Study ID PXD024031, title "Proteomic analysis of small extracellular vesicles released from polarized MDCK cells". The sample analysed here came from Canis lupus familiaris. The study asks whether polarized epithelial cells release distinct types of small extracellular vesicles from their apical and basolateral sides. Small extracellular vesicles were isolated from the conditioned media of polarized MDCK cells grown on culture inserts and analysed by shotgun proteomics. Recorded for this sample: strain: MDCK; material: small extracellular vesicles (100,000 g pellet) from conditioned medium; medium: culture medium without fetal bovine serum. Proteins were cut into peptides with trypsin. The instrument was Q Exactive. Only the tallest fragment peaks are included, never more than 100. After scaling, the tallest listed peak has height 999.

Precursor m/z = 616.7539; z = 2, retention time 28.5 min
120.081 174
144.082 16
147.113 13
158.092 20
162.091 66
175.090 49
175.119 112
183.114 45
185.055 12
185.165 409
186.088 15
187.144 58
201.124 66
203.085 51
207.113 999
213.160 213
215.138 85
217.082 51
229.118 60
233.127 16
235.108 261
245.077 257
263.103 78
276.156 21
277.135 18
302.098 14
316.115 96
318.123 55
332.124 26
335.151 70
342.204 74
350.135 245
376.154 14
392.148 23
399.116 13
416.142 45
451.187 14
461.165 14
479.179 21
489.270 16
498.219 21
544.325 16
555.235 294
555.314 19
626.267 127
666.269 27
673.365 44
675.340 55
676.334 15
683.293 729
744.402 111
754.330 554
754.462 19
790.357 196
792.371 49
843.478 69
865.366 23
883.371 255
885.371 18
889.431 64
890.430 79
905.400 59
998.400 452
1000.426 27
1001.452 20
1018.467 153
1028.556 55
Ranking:
1. SFDEAGAGYC(cam)R - 0.99
Modifications: carbamidomethylation on C10; Calculated monoisotopic mass: 1231.4928 Da; Precursor mass error: +0.4 ppm; Matched intensity: 67%; Measured neutral mass: 1231.493 Da; Order taken from the database: S1-F2
Fragment ions:
  120.081 immonium F
  158.092 y1-NH3
  175.119 y1
  186.088 int GAG
  207.113 a2
  217.082 int DE-CO
  235.108 b2
  245.077 int DE
  263.103 int FD
  316.115 int DEA
  318.123 y2-NH3
  332.124 b3-H2O
  335.151 y2
  350.135 b3
  392.148 int FDE
  461.165 b4-H2O
  479.179 b4
  498.219 y3
  555.235 y4
  626.267 y5
  666.269 y6-NH3
  683.293 y6
  754.330 y7
  865.366 y8-H2O
  883.371 y8
  998.400 y9